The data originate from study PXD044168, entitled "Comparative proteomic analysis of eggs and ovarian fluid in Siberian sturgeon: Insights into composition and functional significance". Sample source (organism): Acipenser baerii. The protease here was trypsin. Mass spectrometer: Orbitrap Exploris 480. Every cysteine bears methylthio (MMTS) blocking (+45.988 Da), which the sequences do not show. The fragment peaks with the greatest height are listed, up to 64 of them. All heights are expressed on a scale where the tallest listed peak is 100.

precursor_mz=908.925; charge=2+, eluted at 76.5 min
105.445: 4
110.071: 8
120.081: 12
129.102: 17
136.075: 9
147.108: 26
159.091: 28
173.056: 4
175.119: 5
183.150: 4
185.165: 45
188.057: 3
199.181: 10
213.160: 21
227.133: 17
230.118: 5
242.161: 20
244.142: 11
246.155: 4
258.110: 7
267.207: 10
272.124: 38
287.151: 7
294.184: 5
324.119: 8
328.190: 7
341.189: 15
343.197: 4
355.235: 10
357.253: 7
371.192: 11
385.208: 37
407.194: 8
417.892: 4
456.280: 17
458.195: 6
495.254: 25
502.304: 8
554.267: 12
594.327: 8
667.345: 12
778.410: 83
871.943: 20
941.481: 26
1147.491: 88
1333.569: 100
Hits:
1. LVDGVWGCYPSVNSFK: 0.99
Chemical formula: C83H121N19O23S2; Explained intensity: 68%; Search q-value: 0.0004; Observed mass: 1815.835 Da; Residues whose order the peaks leave open: L1-V2, G7-C8, P10-S11, N13-S14, F15-K16
Fragment annotation:
120.081	imm(F)
129.102	y1-H2O
136.075	imm(Y)
159.091	imm(W)
173.056	internal DG
185.165	a2
213.160	b2
272.124	internal VDG
294.184	y2
328.190	b3
371.192	internal VDGV
385.208	b4
495.254	y4
594.327	y5
778.410	y7
941.481	y8
1147.491	y10
1333.569	y11